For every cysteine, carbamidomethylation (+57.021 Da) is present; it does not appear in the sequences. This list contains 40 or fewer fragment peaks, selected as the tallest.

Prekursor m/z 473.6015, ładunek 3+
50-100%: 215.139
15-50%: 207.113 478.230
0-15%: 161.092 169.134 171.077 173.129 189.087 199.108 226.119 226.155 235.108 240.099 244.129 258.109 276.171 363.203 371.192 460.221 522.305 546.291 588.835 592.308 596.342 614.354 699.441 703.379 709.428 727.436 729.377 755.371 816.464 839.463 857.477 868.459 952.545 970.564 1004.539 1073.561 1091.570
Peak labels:
215.139  y2+ +PV
235.108  b2+ +SF
363.203  b3+ +K
478.230  b4+ +D
703.379  b6+ +PK
816.464  b7+ +I
1004.539  b9+ +ST
1091.570  b10+ +S
546.291  b10++
460.221  b4-H2O+
1073.561  b10-H2O+
207.113  a2+
161.092  int ST-CO
171.077  int ST-H2O
189.087  int ST
226.155  int PK
244.129  int KD
276.171  int FK
614.354  int PKISTS
Shortlist: {"SFKDPKISTSLPV": "confident"}
Precursor error: +0.7 ppm | Intensity explained: 73% | Bonds covered: 8 of 12 | Stretches of unproven order: S1-F2, P5-K6, S8-T9, P12-V13

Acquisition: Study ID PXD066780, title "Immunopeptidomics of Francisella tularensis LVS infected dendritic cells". Enzyme field: none; sample not digested. The instrument in this experiment was Q Exactive.